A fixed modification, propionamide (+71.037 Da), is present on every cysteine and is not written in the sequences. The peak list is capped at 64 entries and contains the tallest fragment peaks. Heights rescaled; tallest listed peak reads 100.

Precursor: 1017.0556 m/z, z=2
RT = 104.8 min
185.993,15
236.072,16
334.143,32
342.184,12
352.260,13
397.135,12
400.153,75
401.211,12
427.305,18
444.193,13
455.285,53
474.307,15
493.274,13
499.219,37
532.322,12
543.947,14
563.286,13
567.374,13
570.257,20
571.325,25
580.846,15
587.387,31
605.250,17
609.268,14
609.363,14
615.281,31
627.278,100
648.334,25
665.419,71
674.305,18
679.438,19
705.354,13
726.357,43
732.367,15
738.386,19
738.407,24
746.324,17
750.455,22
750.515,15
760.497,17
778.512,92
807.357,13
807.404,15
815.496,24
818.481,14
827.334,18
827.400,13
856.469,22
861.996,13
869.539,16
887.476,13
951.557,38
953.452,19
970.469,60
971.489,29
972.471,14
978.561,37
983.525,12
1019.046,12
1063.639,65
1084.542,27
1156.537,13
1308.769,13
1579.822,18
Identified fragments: 334.143 internal VSM(+15.99); 400.153 y3; 455.285 b4; 499.219 y4; 563.286 y6-CH4SO; 570.257 y5; 571.325 internal PFVGAV; 609.268 y6-H2O; 609.363 internal PLIGDL; 627.278 y6; 665.419 b6; 750.515 a7; 760.497 b7-H2O; 778.512 b7; 970.469 y9; 1063.639 b10
Proposed sequence: VILEPLIGDLPFVGAVSM(+15.99)F (confidence 99%)
Elemental formula: C97H153N19O26S | Theoretical neutral mass: 2032.0955 Da | Mass error: +0.6 ppm | Bond coverage: 8 of 18 | Peptide ends: one end was not made by the enzyme | Order not shown by the fragments: V1-E4, P5-L6, G8-L10, P11-V13, S17-F19

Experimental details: Derived from Homo sapiens. Conditions of this sample: material: cerebral cortex; clinical group: chronic traumatic encephalopathy; extract: sarkosyl-insoluble fraction. The digesting enzyme was trypsin. Instrument of acquisition: timsTOF Pro.